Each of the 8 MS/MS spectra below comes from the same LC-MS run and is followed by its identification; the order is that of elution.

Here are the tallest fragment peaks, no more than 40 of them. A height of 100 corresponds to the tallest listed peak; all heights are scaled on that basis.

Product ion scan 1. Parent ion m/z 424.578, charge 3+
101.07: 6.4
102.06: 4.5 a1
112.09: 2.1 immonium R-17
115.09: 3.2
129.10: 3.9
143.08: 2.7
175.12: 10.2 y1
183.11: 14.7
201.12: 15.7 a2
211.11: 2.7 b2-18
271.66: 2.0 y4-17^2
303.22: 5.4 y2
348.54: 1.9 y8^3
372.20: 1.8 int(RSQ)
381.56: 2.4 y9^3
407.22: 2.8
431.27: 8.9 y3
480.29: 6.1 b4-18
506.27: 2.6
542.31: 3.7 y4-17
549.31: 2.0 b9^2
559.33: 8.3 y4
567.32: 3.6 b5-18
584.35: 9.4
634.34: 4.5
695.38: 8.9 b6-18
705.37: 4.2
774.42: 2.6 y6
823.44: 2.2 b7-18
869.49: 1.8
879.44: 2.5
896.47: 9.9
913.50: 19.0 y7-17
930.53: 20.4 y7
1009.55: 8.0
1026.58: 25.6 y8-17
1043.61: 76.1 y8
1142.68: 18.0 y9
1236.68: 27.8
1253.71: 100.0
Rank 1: EVIRSQQQKR 99%
PTMs: none; Formula: C52H94N20O17

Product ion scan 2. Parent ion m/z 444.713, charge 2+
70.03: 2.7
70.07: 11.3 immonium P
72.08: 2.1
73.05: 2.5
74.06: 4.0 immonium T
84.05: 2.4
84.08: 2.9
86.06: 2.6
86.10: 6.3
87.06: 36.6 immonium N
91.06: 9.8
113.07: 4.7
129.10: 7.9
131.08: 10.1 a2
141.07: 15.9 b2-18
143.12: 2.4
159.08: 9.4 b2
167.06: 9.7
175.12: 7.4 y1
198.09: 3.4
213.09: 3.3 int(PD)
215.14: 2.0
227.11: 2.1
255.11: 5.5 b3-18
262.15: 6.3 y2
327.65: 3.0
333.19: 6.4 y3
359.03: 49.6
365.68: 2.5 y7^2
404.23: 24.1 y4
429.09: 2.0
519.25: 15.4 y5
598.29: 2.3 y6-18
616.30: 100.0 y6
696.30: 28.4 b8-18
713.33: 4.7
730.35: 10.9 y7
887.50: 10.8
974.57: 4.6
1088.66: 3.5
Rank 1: GTNPDAASR 99%
PTMs: none; Formula: C34H57N13O15

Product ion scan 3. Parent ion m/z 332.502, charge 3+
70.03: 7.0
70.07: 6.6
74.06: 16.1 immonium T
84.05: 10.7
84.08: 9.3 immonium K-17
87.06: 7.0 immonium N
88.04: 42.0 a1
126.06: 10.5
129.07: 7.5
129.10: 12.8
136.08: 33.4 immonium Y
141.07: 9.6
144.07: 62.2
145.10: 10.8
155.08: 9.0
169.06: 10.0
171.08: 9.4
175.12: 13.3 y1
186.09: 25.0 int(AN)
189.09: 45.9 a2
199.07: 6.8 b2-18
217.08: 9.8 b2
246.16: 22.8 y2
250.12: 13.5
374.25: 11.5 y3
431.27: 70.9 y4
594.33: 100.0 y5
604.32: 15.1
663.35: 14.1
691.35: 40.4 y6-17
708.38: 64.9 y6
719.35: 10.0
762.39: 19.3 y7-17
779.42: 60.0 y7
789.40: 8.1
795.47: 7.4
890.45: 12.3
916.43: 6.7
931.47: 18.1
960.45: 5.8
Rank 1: DTANYGKAR 99%
PTMs: none; Formula: C41H66N14O15

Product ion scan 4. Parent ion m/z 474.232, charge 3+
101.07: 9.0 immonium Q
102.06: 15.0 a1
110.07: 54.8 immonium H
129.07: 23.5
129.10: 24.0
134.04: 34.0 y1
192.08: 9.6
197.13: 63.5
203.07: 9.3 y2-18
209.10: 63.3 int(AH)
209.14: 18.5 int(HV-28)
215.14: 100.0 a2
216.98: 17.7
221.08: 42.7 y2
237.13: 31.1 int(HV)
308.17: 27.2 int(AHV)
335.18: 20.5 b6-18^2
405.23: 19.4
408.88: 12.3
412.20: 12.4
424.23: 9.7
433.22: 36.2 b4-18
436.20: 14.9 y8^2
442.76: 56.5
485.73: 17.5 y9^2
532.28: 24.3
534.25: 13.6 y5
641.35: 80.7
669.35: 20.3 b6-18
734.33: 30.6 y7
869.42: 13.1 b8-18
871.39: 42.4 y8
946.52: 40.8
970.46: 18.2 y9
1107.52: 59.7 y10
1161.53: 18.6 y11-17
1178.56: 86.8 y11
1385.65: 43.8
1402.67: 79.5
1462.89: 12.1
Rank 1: EIAHVHAEKGQSD 99%
PTMs: none; Formula: C59H93N19O22

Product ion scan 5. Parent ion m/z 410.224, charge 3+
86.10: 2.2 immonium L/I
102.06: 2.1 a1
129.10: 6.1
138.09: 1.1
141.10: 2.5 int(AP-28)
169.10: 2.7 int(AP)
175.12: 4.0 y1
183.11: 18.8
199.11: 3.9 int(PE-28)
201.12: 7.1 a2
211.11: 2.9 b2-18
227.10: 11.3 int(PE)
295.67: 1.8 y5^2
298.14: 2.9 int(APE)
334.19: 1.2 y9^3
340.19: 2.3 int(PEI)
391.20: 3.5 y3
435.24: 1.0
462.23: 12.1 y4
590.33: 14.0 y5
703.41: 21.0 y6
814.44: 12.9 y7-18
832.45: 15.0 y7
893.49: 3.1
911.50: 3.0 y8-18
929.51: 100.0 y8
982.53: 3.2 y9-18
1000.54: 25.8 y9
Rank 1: EVAPEIKASER 99%
PTMs: none; Formula: C52H89N15O19

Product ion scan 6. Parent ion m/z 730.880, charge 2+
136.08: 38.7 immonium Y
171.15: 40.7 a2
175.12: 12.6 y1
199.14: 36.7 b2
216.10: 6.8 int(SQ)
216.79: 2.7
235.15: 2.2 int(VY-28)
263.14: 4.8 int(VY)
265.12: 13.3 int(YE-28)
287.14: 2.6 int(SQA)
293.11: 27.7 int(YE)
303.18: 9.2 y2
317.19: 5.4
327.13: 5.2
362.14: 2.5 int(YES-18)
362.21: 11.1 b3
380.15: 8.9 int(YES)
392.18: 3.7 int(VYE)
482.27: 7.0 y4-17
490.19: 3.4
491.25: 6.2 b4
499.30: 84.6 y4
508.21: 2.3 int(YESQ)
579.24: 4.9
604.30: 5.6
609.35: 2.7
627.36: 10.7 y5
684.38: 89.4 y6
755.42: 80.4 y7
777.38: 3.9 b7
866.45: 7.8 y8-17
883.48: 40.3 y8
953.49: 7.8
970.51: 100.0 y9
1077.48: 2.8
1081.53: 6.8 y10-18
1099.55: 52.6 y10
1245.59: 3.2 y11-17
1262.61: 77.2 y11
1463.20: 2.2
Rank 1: VVYESQAGQPVQR 99%
PTMs: none; Formula: C63H101N19O21

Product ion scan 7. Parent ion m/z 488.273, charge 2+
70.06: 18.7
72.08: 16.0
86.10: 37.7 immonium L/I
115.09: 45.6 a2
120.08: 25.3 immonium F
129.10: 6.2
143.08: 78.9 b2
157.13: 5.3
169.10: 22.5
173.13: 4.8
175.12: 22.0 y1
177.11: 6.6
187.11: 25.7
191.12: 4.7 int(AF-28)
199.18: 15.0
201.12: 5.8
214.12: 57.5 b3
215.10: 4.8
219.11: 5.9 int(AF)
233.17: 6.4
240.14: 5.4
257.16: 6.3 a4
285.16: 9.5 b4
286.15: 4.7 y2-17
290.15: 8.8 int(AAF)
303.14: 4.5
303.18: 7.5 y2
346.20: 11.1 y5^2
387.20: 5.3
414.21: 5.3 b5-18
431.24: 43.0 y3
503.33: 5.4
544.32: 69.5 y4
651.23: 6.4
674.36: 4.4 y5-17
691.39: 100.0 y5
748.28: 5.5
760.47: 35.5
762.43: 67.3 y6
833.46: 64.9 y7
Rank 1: AAAAFLQQR 99%
PTMs: none; Formula: C43H70N14O12

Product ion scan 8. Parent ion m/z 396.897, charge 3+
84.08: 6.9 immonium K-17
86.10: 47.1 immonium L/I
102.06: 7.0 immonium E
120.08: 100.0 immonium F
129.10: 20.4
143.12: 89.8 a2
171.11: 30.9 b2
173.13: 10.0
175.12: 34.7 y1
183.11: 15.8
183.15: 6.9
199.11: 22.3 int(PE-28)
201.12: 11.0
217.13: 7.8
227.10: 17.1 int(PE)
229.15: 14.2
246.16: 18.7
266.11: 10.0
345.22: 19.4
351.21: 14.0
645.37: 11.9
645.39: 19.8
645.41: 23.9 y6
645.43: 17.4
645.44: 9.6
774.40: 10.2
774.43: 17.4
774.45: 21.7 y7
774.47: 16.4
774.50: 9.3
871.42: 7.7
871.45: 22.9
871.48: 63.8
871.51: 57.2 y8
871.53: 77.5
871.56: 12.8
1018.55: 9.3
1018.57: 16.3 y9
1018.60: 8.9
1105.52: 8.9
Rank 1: AVFPEGALTKR 99%
PTMs: none; Formula: C54H89N15O15

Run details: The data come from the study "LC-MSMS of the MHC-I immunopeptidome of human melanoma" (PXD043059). Source species: Homo sapiens. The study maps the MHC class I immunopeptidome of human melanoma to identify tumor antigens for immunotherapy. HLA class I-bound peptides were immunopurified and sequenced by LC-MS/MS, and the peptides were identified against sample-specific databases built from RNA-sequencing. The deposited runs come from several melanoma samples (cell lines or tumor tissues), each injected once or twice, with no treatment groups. Sample conditions: extract: MHC class I immunoprecipitated peptides. Peptides analyzed as is, no protease digest. Data acquired on orbitrap.